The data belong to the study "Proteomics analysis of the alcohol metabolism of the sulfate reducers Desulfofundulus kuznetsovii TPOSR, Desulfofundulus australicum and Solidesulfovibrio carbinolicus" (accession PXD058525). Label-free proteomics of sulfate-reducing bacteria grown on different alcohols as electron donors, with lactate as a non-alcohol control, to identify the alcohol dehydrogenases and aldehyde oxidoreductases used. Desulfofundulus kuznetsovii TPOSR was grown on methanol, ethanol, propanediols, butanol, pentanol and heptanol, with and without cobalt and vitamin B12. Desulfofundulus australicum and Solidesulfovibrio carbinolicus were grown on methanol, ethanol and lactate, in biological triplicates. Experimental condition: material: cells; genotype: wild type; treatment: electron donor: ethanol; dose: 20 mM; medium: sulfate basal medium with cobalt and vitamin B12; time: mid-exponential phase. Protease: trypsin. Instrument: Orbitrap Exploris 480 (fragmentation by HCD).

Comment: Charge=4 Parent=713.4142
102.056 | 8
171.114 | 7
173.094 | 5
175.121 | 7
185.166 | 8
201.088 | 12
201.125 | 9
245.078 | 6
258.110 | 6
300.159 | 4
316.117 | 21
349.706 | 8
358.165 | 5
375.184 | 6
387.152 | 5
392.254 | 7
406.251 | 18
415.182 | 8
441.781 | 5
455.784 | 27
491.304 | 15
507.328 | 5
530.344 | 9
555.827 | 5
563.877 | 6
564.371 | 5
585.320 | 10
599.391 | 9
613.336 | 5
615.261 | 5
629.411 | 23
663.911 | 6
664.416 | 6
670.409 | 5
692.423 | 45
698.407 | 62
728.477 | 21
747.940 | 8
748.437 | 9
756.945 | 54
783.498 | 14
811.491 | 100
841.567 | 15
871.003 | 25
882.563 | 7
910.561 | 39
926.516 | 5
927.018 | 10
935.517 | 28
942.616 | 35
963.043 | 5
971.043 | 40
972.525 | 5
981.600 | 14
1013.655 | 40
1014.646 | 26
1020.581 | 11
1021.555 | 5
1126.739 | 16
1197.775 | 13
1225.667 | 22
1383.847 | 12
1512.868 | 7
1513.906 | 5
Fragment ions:
- Imm-E, 102.06
- internal VA, 171.11
- internal AT, 173.09
- y1, 175.12
- internal AE, 201.09
- internal ED, 245.08
- internal GEA, 258.11
- internal VAE, 300.16
- internal AED, 316.12
- b6^2+, 349.71
- internal EDI, 358.17
- b3, 375.18
- internal EGEA, 387.15
- b7^2+, 406.25
- internal VAED, 415.18
- b8^2+, 455.78
- b9^2+, 491.30
- y9^2+, 507.33
- y4, 530.34
- b10^2+, 555.83
- y10^2+, 563.88
- b5, 585.32
- y11^2+, 599.39
- b11^2+, 613.34
- y5, 629.41
- y12^2+, 663.91
- y12^2+ isotope, 664.42
- a6, 670.41
- y13^2+, 692.42
- b6, 698.41
- y6, 728.48
- y14-H2O^2+, 747.94
- y14-NH3^2+, 748.44
- y14^2+, 756.95
- a7, 783.50
- b7, 811.49
- y7, 841.57
- y16^2+, 871.00
- a8, 882.56
- b8, 910.56
- y17-H2O^2+, 926.52
- y17-NH3^2+, 927.02
- y17^2+, 935.52
- y8, 942.62
- y18^2+, 971.04
- b9, 981.60
- y9, 1013.66
- y19^2+, 1020.58
- y10, 1126.74
- y11, 1197.78
- b11, 1225.67
- y13, 1383.85
- y14, 1512.87
Possible identities:
1. MSRPLLIVAEDIEGEALATLVVNKLR, 0.99
Mods: none | Chemical formula: C126H220N34O38S | Precursor error: +8.0 ppm | Bond coverage: 20 of 25 | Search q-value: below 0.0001 | From protein: Chaperonin GroEL (groL, A0A4V0YRB5) | Location: 243-268 | Observed mass: 2849.628 Da | Residues whose order the peaks leave open: M1-R3, P4-L5, N23-L25